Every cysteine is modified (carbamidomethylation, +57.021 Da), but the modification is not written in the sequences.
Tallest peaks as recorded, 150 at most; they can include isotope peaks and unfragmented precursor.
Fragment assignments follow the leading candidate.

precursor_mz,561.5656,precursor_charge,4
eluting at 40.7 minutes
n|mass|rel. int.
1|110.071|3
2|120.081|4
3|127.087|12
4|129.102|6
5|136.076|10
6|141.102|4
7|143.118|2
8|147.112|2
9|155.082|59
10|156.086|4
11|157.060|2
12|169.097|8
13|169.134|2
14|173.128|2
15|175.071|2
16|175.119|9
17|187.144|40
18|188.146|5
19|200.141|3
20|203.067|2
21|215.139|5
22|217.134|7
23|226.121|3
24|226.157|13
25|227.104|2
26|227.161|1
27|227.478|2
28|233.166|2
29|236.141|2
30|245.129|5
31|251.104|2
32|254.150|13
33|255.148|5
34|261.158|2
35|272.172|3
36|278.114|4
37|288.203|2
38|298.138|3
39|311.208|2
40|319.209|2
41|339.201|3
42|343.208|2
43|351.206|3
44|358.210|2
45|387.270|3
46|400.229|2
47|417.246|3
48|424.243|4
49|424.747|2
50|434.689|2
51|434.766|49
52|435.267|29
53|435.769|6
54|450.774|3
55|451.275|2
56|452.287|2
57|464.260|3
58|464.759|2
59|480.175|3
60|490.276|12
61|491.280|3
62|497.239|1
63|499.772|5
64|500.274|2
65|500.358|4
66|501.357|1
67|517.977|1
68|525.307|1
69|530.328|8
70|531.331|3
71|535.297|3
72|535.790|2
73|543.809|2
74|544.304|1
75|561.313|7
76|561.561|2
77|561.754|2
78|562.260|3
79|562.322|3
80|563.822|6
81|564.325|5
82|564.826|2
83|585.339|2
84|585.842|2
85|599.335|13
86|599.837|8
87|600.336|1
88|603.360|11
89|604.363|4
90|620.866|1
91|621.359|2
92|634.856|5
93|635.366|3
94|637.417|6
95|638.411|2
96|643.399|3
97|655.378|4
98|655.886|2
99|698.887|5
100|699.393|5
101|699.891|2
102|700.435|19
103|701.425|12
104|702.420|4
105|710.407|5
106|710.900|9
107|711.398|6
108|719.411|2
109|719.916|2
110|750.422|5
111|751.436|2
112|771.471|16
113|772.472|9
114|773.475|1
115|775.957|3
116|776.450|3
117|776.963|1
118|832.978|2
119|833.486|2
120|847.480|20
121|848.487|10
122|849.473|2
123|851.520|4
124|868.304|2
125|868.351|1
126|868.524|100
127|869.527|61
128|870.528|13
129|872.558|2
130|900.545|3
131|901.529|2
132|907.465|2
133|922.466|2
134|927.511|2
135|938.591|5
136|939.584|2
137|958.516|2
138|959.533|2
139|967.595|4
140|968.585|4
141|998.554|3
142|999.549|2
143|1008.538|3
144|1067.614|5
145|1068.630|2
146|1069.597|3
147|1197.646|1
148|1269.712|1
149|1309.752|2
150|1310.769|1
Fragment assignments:
  175.119 y1 +R
  272.172 y2 +P
  343.208 y3 +A
  490.276 y4 +F
  603.360 y5 +L
  750.422 y6 +F
  847.480 y7 +P
  424.243 y7^2
  200.141 b2 +KA
  900.545 b9
  450.774 b9^2
  563.822 b11^2 +PE
  599.335 b12^2 +A
  634.856 b13^2 +A
  698.887 b14^2 +Q
  255.148 y2-17
  958.516 y8-17
  561.561 p^4
  120.081 imm F
  424.747 y7^2 M+1
  451.275 b9^2 M+1
  491.280 y4 M+1
  564.325 b11^2 M+1
  564.826 b11^2 M+2
  599.837 b12^2 M+1
  600.336 b12^2 M+2
  604.363 y5 M+1
  699.393 b14^2 M+1
  699.891 b14^2 M+2
  848.487 y7 M+1
Top candidate: KAPPRPGPVPEAAQPFLFAPR
Assignment confidence: secure, 99%
Mass error: -1.9 ppm
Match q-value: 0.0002
Source protein: Myosin heavy chain 14 (MYH14, A0AAA9S4Q7)
Protein positions: 98-118
Organism: Bos taurus

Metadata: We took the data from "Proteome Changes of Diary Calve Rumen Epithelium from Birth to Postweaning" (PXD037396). Material from Bos taurus was analysed. Conditions of this sample: strain: Holstein; material: rumen epithelium. Peptides were produced with trypsin as the protease. Acquired on Q Exactive HF with HCD.